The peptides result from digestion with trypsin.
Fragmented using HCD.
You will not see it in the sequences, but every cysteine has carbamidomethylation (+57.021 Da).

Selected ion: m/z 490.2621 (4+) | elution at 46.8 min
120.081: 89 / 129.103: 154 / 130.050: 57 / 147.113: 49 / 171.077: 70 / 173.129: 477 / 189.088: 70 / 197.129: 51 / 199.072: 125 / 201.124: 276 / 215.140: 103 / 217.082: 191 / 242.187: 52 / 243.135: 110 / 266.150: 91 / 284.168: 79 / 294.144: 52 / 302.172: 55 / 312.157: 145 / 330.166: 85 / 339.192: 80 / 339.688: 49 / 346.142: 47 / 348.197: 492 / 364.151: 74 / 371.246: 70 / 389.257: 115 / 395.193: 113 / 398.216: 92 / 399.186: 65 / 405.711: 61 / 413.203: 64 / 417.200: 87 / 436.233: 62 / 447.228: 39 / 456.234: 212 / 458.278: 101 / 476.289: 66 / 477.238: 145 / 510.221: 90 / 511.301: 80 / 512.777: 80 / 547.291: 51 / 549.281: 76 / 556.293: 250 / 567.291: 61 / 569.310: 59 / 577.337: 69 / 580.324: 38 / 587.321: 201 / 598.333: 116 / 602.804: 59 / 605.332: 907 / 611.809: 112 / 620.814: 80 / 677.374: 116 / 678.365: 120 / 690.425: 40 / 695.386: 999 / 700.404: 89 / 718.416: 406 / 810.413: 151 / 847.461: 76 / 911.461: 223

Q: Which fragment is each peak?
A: 147.113 -> y1 | 398.216 -> y3 | 511.301 -> y4 | 598.333 -> y5 | 695.386 -> y6 | 348.197 -> y6²⁺ | 810.413 -> y7 | 405.711 -> y7²⁺ | 911.461 -> y8 | 456.234 -> y8²⁺ | 512.777 -> y9²⁺ | 556.293 -> y10²⁺ | 620.814 -> y11²⁺ | 242.187 -> b2 | 389.257 -> b3 | 476.289 -> b4 | 605.332 -> b5 | 718.416 -> b6 | 847.461 -> b7 | 129.103 -> y1-H2O | 580.324 -> y5-H2O | 677.374 -> y6-H2O | 678.365 -> y6-NH3 | 339.192 -> y6-H2O²⁺ | 447.228 -> y8-H2O²⁺ | 547.291 -> y10-H2O²⁺ | 611.809 -> y11-H2O²⁺ | 371.246 -> b3-H2O | 458.278 -> b4-H2O | 587.321 -> b5-H2O | 700.404 -> b6-H2O | 577.337 -> a5 | 690.425 -> a6 | 173.129 -> SL-CO internal | 189.088 -> SE-CO internal | 197.129 -> LT-H2O internal | 199.072 -> SE-H2O internal | 201.124 -> SL internal | 215.140 -> LT internal | 217.082 -> SE internal | 243.135 -> EL internal | 302.172 -> SLT internal | 312.157 -> SEL-H2O internal | 330.166 -> SEL internal | 346.142 -> FSE-H2O internal | 364.151 -> FSE internal | 413.203 -> DPSL internal | 417.200 -> SLTD internal | 477.238 -> LFSE internal | 549.281 -> PSLNH internal | 120.081 -> immonium F

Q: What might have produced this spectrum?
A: KLFSELESLTDPSLNHK (firm)